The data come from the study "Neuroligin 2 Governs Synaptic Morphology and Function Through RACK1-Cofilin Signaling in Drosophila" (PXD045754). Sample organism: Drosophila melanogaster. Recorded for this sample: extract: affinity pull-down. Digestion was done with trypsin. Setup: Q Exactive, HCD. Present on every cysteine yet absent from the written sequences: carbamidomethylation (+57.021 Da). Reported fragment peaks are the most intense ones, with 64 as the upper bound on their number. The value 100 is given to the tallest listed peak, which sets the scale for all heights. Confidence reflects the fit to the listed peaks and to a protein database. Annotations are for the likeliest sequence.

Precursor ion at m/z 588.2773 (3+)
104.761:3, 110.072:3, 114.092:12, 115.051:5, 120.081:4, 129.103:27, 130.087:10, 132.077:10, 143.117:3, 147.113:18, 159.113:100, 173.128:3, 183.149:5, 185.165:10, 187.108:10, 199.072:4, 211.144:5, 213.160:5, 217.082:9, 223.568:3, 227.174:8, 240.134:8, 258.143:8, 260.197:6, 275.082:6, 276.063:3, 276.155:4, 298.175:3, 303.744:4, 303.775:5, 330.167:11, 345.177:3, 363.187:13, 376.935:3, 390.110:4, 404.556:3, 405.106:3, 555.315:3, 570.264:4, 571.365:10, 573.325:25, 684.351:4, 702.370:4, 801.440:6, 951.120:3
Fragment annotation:
  159.113 a2
  129.103 y1-H2O
  573.325 y5
  147.113 y1
  363.187 y3
  330.167 int LSE
  187.108 b2
  130.087 y1-NH3
  217.082 int SE
  258.143 y2-H2O
  275.082 int NC
  801.440 y7
  183.149 int PL-CO
  211.144 int PL
  276.155 y2
  684.351 y6-H2O
  702.370 y6
  390.110 int NCD
  199.072 int SE-H2O
  555.315 y5-H2O
  276.063 int CD
  405.106 int CDE
  345.177 y3-H2O
  298.175 int PLS
Peptide candidates: {"SVNCDEEKVEPLSEK": "firm, 99%"}
Modifications: only the fixed ones; Chemical formula: C72H119N19O30S; Calculated mass: 1761.8091 Da; Precursor error: +0.6 ppm; Explained intensity: 71%; Bond coverage: 7 of 14; Neutral mass: 1761.810 Da; Stretches of unproven order: S1-V2, N3-K8, P11-L12